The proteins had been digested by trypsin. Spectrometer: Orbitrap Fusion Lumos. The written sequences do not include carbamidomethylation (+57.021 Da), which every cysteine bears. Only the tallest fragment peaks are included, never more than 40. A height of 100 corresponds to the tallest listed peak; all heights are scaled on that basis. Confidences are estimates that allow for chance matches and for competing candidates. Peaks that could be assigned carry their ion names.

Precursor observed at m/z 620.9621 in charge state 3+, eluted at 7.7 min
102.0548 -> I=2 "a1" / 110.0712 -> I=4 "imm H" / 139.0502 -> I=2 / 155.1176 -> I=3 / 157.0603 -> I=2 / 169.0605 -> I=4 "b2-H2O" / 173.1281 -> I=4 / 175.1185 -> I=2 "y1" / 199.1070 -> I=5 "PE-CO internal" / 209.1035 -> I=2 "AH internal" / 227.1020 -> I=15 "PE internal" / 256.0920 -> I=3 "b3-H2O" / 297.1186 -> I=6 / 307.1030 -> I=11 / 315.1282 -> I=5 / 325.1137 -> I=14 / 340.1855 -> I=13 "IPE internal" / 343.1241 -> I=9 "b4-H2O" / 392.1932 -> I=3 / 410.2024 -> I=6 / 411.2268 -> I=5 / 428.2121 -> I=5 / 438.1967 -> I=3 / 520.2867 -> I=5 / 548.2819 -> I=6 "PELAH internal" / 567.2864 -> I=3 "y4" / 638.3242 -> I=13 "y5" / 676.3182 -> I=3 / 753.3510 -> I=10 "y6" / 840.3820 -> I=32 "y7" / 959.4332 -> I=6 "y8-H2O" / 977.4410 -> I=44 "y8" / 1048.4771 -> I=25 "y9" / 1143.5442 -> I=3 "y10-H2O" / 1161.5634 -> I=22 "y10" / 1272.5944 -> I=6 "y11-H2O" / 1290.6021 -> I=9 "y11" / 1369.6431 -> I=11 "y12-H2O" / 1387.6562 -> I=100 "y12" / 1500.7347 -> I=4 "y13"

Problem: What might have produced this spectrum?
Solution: EGSSIPELAHSDAYQTR
Chance of being right: 0.99

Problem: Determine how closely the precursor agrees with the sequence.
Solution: Calculation gives m/z 620.9623, hence an error of -0.3 ppm.

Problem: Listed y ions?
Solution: y1, y4, y5, y6, y7, y8, y9, y10, y11, y12 and y13.

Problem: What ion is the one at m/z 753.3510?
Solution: m/z 753.3510: y6, the last 6 residues (DAYQTR), charge 1+.

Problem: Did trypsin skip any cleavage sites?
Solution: None.